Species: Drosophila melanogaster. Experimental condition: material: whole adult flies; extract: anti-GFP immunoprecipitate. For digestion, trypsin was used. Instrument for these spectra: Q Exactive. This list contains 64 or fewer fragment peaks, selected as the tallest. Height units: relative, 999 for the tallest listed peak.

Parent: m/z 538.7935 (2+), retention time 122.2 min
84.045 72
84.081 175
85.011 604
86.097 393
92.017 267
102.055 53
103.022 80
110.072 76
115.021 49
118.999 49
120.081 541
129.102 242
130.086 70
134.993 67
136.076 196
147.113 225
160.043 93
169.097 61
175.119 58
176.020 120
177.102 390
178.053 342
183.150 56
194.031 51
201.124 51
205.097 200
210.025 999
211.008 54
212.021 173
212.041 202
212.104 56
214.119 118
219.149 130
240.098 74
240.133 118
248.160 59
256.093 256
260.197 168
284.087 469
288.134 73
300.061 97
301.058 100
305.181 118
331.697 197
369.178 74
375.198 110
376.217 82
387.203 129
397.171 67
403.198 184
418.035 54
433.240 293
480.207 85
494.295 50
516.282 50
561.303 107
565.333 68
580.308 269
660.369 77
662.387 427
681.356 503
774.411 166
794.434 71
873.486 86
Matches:
  (pyro)-QGFVPAAYIK (firm)
Modifications: cyclisation to pyroglutamate on the N-terminus
Precursor mass error: +2.1 ppm
Explained intensity: 30%
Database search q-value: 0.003
Protein match: Spectrin alpha chain (alpha-Spec, P13395)
Residues: 1016-1025
Taxon: Drosophila melanogaster
Order taken from the database: Q1-V4, A7-Y8
Fragment matches:
mz,ion
84.045,a1
84.081,immonium K-NH3
86.097,immonium L/I
120.081,immonium F
129.102,y1-H2O
130.086,y1-NH3
136.076,immonium Y
147.113,y1
240.133,int(PAA)
260.197,y2
288.134,a3
331.697,y6++
403.198,int(PAAY)
494.295,y4
516.282,int(PAAYI)
565.333,y5
662.387,y6